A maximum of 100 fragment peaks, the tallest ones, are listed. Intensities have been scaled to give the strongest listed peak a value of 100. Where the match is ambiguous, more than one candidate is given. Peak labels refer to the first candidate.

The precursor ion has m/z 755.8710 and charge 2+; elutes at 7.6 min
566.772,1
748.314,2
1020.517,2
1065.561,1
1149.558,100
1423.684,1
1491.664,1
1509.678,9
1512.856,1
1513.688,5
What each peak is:
- 1020.517: y9
- 1149.558: b10
Likeliest peptide: VDFELEELSSVPF (tentative); alternatively STQEKLSSREKSM (speculative)
Another sequence also explains some of the peaks.
Precursor neutral mass: 1509.727 Da

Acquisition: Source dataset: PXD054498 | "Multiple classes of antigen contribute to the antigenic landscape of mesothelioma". The sample was obtained from Homo sapiens. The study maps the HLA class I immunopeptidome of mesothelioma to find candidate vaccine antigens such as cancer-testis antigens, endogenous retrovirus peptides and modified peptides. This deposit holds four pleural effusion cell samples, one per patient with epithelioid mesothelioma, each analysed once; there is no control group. Experimental condition: material: pleural effusion cells; clinical group: epithelioid malignant pleural mesothelioma; extract: HLA class I peptides (W6/32 immunoprecipitation). Proteolytic digestion was not part of the sample preparation. The data come from Bruker Daltonics timsTOF series.